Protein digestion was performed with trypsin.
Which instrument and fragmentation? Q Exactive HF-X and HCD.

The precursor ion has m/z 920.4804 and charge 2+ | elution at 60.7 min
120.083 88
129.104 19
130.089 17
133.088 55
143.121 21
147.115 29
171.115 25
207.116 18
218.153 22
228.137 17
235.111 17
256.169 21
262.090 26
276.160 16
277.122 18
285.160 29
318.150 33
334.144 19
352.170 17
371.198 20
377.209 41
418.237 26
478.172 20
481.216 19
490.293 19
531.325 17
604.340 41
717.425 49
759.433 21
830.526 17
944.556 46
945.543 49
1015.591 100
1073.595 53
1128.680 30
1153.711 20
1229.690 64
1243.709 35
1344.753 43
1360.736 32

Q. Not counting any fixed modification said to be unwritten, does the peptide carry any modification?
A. Yes, this peptide carries carbamidomethylation on C4.

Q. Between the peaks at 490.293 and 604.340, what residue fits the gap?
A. For a gap of 114.047, the match is asparagine (N), with residue mass 114.043.

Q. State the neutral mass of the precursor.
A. 1838.946 Da, obtained as 2 × (m/z − 1.00728).

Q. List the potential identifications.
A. FSTC(+57.02)TDIANILNLTEK - 99%

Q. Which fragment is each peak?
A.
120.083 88 immonium F
129.104 19 y1-H2O
130.089 17 y1-NH3
133.088 55 ?
143.121 21 ?
147.115 29 y1
171.115 25 ?
207.116 18 a2
218.153 22 ?
228.137 17 NI internal
235.111 17 b2
256.169 21 ?
262.090 26 TC(+57.02) internal
276.160 16 y2
277.122 18 ?
285.160 29 ?
318.150 33 b3-H2O
334.144 19 ?
352.170 17 ?
371.198 20 ?
377.209 41 y3
418.237 26 ?
478.172 20 ?
481.216 19 ?
490.293 19 y4
531.325 17 ?
604.340 41 y5
717.425 49 y6
759.433 21 ?
830.526 17 ?
944.556 46 y8
945.543 49 ?
1015.591 100 y9
1073.595 53 ?
1128.680 30 y10
1153.711 20 ?
1229.690 64 ?
1243.709 35 y11
1344.753 43 y12
1360.736 32 ?
Probably mixed in: FGFEMGVQSVEVIAEAK, 2+, precursor 920.97. Ions: y2 at 218.153; b3 at 352.170; y4 at 418.237; b4 at 481.216; y5 at 531.325; y7 at 759.433; y9 at 945.543; y10 at 1073.595; y12 at 1229.690; y13 at 1360.736